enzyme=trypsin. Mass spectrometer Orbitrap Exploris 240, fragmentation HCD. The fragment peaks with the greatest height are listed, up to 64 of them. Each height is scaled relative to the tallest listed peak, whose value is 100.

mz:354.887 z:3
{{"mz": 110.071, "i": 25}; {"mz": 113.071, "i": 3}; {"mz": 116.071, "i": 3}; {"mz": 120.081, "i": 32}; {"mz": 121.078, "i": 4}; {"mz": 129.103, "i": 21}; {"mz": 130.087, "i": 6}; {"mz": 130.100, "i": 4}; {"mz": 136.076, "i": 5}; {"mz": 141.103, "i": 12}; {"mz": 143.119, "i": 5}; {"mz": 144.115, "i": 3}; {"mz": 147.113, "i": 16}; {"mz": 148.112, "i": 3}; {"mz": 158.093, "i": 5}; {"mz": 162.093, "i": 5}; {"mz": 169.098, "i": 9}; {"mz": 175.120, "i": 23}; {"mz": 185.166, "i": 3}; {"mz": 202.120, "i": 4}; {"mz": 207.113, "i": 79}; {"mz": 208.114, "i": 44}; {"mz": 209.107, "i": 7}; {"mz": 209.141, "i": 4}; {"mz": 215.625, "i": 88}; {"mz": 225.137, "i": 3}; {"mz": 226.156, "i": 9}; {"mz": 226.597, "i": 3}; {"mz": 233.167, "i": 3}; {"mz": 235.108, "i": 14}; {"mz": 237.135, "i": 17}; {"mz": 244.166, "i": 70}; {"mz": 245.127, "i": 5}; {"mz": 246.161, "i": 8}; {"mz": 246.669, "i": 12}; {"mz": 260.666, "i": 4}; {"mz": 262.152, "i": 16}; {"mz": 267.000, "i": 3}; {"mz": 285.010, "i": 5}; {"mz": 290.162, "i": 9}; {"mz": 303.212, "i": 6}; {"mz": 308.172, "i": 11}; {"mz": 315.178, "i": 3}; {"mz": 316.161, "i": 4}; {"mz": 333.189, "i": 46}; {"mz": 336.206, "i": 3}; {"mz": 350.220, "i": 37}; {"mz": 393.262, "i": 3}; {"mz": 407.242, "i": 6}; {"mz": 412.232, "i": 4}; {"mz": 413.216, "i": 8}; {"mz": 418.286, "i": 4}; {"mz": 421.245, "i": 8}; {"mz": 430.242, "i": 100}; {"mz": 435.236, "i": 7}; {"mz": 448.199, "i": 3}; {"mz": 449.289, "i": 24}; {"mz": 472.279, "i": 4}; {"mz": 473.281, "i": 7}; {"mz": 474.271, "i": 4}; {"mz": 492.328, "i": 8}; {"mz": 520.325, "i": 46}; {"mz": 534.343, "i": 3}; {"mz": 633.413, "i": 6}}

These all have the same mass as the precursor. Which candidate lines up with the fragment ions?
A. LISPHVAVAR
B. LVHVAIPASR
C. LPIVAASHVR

B, LVHVAIPASR. Matched b and y ions by option: 2 for A, 10 for B and 1 for C.

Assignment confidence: very strong
Labelled peaks: 110.071 [imm. H]; 141.103 [internal-PA-CO]; 158.093 [y1-NH3]; 169.098 [internal-PA]; 175.120 [y1]; 185.166 [a2]; 207.113 [y4-NH3++]; 209.141 [internal-VH-CO]; 215.625 [y4++]; 237.135 [internal-VH]; 245.127 [y2-NH3]; 260.666 [b5++]; 262.152 [y2]; 308.172 [internal-HVA]; 315.178 [y3-H2O]; 316.161 [y3-NH3]; 333.189 [y3]; 336.206 [internal-VHV]; 350.220 [b3]; 407.242 [internal-VHVA]; 412.232 [y4-H2O]; 413.216 [y4-NH3]; 430.242 [y4]; 449.289 [b4]; 492.328 [a5]; 520.325 [b5]; 633.413 [b6]